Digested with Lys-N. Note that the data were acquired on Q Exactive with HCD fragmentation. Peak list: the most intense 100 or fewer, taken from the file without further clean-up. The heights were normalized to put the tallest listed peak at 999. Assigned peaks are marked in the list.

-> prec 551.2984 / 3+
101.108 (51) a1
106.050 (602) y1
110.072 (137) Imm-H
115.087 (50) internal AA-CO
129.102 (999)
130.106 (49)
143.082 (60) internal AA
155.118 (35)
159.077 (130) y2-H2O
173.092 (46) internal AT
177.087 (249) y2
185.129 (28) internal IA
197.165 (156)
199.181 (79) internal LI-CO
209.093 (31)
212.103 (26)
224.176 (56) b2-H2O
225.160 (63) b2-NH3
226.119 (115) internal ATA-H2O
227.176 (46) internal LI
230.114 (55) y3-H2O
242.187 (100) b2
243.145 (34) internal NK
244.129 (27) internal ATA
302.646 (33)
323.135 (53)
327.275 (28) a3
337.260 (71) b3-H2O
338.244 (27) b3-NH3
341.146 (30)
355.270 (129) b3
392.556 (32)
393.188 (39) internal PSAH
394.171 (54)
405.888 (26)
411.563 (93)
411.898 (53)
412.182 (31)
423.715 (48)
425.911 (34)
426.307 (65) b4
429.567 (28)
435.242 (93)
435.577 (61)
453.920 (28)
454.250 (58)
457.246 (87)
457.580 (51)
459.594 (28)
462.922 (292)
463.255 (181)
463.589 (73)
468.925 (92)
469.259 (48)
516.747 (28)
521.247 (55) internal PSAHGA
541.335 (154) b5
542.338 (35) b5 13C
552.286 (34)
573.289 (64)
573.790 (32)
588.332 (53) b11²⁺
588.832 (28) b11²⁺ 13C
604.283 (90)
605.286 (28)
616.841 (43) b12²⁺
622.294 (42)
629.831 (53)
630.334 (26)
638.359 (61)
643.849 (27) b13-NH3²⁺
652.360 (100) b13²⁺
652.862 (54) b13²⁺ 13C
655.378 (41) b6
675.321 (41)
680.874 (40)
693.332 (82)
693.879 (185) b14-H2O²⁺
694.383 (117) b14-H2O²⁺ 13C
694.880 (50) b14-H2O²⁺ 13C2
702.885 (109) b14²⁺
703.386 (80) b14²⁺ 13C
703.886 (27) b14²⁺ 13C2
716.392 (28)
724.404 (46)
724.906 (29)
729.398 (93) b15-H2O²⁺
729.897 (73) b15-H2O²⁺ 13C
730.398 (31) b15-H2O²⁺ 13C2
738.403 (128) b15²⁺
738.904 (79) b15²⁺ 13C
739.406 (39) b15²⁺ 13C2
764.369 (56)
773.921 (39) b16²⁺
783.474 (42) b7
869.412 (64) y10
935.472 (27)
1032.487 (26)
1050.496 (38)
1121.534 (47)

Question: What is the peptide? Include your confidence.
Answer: KLIADNKPSAHGATAAS
Conf.: 0.99

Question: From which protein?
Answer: Tubulin polymerization-promoting protein family member 3 (A0A1I8GFU7), residues 504 to 520 (other genes whose proteins hold it: 2).

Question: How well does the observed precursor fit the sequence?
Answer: m/z (calc) = 551.2969; error = +2.7 ppm.

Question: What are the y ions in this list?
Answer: y1, y2 and y10.